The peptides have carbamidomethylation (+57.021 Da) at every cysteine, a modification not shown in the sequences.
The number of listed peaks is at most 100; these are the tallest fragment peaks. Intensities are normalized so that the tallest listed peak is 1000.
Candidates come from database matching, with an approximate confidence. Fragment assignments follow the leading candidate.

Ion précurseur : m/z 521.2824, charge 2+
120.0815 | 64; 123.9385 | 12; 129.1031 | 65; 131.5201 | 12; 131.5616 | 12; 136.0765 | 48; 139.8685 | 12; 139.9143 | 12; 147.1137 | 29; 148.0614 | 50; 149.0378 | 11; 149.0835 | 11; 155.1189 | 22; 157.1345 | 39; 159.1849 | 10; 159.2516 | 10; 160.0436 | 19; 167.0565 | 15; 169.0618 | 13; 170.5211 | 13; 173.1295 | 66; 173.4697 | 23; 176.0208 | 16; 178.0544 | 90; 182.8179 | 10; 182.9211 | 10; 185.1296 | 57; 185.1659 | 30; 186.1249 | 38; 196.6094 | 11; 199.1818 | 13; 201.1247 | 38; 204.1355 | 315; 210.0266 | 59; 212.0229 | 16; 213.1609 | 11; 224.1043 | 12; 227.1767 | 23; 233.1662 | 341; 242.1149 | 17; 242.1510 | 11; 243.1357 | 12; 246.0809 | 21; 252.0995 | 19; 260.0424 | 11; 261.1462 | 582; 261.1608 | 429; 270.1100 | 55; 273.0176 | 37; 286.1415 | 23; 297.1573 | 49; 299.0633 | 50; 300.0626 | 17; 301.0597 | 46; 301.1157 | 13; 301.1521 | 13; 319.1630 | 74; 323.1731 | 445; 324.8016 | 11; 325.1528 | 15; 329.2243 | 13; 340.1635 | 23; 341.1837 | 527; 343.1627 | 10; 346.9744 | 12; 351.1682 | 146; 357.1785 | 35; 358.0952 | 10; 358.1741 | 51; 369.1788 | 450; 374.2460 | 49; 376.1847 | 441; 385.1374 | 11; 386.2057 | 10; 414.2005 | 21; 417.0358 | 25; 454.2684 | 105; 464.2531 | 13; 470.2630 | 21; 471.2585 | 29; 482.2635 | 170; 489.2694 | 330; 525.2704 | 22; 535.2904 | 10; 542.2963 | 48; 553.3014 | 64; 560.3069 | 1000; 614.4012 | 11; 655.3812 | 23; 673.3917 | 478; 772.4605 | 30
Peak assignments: 560.31: y6, 341.18: a4, 673.39: y7, 369.18: b4, 376.18: y4, 489.27: y5, 204.14: y2, 482.26: b5, 351.17: b4-H2O, 454.27: a5, 319.16: y3, 173.13: internal TV-CO, 129.10: y1-H2O, 553.30: b6, 185.13: internal IA, 270.11: b3, 358.17: y4-H2O, 542.30: y6-H2O, 157.13: internal IA-CO, 186.12: y2-H2O, 201.12: internal TV, 357.18: internal ALGD, 185.17: internal VI-CO, 772.46: y8, 147.11: y1, 471.26: y5-H2O, 286.14: internal LGD, 655.38: y7-H2O, 252.10: b3-H2O, 242.11: a3, 169.06: b2, 301.15: y3-H2O, 464.25: b5-H2O, 242.15: internal ALG, 213.16: internal VI, 343.16: internal LGDG, 535.29: b6-H2O
Match: (-17.03)-QGTVIALGDGK (confidence 99%)
Modified residues: cyclisation to pyroglutamate on the N-terminus
Calculated mass: 1040.5502 Da
Backbone bonds with an ion: 9 of 10
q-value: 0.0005
From protein: Co-chaperonin GroES (cpn10, Q1PZK3)
Location: 37-47
Species: Kuenenia stuttgartiensis
Observed mass: 1040.550 Da
Order not shown by the fragments: Q1-G2

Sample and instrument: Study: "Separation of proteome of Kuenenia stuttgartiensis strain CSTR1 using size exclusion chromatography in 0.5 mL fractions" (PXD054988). Source organism: Candidatus Kuenenia stuttgartensis. Sample conditions: run type: fraction series; strain: CSTR1; material: cell extract; extract: size exclusion fraction F17 (0.5 mL); fraction: F17. Protease used: trypsin. The peptide ions were fragmented by HCD; the mass spectrometer was Orbitrap Fusion.